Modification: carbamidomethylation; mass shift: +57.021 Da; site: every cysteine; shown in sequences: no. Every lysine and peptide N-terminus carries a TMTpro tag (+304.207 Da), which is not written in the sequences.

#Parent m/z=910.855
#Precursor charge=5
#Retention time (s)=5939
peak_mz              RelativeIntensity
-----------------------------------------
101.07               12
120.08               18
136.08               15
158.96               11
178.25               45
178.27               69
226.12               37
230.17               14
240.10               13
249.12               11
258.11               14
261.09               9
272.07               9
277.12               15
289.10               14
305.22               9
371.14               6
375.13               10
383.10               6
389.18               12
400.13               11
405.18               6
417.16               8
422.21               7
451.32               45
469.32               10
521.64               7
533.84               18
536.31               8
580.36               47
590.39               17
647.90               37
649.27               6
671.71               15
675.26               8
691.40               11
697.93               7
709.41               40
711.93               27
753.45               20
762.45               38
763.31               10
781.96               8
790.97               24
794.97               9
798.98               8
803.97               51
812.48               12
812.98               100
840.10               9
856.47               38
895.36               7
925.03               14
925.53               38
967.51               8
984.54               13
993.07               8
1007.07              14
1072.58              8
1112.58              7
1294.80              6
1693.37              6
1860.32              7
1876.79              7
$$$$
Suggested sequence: SLKELDQTTPQYMENMEQVFEQCQQFEEK 99%
Theoretical neutral mass: 4549.2273 Da | Backbone bonds with an ion: 16 of 28 | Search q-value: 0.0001 | Residues whose order the peaks leave open: S1-K3, P10-Q11, E14-C23
Ions assigned: 101.07 [Q immonium] | 120.08 [F immonium] | 136.08 [Y immonium] | 226.12 [internal PQ] | 240.10 [internal EQ-18] | 249.12 [internal FE-28] | 258.11 [internal EQ] | 261.09 [internal ME] | 277.12 [internal FE] | 289.10 [internal QC] | 305.22 [cleaved tag] | 375.13 [internal MEN] | 389.18 [internal PQY] | 405.18 [internal FEQ] | 417.16 [internal QCQ] | 451.32 [y(1)] | 469.32 [b(3)^2] | 533.84 [b(4)^2] | 580.36 [y(2)] | 590.39 [b(5)^2] | 647.90 [b(6)^2] | 691.40 [y(3)-18] | 709.41 [y(3)] | 711.93 [b(7)^2] | 753.45 [b(8)-18^2] | 762.45 [b(8)^2] | 763.31 [internal PQYMEN] | 803.97 [b(9)-18^2] | 812.98 [b(9)^2] | 856.47 [y(4)] | 925.53 [b(11)^2] | 967.51 [y(5)-17] | 984.54 [y(5)] | 1007.07 [b(12)^2] | 1072.58 [b(13)^2] | 1112.58 [y(6)] | 1294.80 [b(6)]

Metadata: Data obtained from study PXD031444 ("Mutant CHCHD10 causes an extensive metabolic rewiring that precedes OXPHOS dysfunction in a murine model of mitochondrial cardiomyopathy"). Species: Mus musculus. Sample details: material: heart. enzyme=trypsin. Setup: Orbitrap Fusion Lumos, HCD.